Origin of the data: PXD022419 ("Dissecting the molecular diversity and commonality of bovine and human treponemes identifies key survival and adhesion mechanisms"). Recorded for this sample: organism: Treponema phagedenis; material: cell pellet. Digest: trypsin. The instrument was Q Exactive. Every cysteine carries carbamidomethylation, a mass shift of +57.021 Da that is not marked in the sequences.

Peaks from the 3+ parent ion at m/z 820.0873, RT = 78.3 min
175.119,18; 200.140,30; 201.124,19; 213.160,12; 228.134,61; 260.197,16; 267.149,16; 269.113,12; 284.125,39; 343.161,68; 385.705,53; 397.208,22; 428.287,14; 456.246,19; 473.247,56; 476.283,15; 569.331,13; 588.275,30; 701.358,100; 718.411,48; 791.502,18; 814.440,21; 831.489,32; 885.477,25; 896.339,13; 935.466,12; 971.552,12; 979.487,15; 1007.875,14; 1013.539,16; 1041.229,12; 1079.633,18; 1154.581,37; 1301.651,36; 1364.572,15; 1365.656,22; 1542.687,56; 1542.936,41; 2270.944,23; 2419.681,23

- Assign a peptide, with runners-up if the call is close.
  NLDILQPGEIFGEM[+15.9949]AILDNSPR [0.90]

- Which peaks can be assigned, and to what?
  {"175.119": "y1", "200.140": "a2", "228.134": "b2", "284.125": "int PGE", "343.161": "b3", "397.208": "int PGEI", "456.246": "b4", "473.247": "y4", "569.331": "b5", "588.275": "y5", "701.358": "y6", "814.440": "y7", "885.477": "y8", "1154.581": "y11-CH4SO", "1301.651": "y12-CH4SO", "1365.656": "y12"}

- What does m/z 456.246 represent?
  The m/z 456.246 peak is b4, meaning the first 4 residues (NLDI), charge 1+.

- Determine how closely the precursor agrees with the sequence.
  From the calculated m/z, 820.0809, an error of +7.8 ppm follows.

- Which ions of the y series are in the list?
  y1, y4, y5, y6, y7, y8 and y12.

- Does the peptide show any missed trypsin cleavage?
  No missed sites.